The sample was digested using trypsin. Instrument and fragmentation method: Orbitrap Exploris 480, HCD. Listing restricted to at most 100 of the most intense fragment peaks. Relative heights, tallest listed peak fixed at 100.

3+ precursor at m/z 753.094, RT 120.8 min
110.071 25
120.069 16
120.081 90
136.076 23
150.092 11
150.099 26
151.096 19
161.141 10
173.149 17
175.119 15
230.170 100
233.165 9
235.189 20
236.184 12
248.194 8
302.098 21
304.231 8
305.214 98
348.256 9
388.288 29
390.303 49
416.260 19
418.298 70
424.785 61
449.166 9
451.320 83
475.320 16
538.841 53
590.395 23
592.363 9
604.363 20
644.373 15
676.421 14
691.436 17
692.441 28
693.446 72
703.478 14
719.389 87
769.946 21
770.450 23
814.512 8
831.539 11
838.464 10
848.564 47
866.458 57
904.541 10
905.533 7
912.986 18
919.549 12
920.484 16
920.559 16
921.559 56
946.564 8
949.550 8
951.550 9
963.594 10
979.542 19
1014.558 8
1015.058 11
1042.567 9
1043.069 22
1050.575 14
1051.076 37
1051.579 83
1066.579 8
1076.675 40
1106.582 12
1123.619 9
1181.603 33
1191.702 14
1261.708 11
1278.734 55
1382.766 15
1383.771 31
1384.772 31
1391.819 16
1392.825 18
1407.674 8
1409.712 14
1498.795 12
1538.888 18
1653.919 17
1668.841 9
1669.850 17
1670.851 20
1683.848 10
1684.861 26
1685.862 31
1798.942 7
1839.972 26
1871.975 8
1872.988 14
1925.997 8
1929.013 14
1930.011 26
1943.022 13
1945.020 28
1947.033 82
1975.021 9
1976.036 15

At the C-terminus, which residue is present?
K, that is, lysine.

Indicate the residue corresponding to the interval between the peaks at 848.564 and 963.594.
Measured gap 115.030 versus residue mass 115.027: a match to aspartate (D).

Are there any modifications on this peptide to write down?
Modified: yes (a TMTpro tag on the N-terminus and a TMTpro tag on K14).

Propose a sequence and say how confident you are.
(tmtpro)-IGEDFISDLDQLRK(tmtpro)
Estimated confidence: 0.99
Alternatives: nothing close

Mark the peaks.
imm F (120.081) | int(GED) (302.098) | intact tag (305.214) | a(1) (390.303) | b(1) (418.298) | y(4)++ (424.785) | int(GEDF) (449.166) | y(1) (451.320) | b(2) (475.320) | y(6)++ (538.841) | y(2)-NH3 (590.395) | b(3) (604.363) | y(3)-NH3 (703.478) | b(4) (719.389) | y(10)++ (769.946) | y(10)++ M+1 (770.450) | y(4)-NH3 (831.539) | a(5) (838.464) | y(4) (848.564) | b(5) (866.458) | y(13)++ (920.484) | y(5)-NH3 (946.564) | a(6) (951.550) | y(5) (963.594) | b(6) (979.542) | b(7) (1066.579) | y(6) (1076.675) | b(8) (1181.603) | y(7) (1191.702) | y(8)-NH3 (1261.708) | y(8) (1278.734) | y(9) (1391.819) | y(9) M+1 (1392.825) | b(10) (1409.712) | y(10) (1538.888) | y(11) (1653.919) | y(13) (1839.972)

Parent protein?
Glycogen phosphorylase, muscle form (PYGM, P11217), residues 508 to 521.

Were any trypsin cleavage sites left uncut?
Yes, 1: after R13.

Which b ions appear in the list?
b1, b2, b3, b4, b5, b6, b7, b8 and b10.

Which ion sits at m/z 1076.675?
The ion y(6) gives the peak at m/z 1076.675; it corresponds to the last 6 residues (LDQLRK), charge 1+.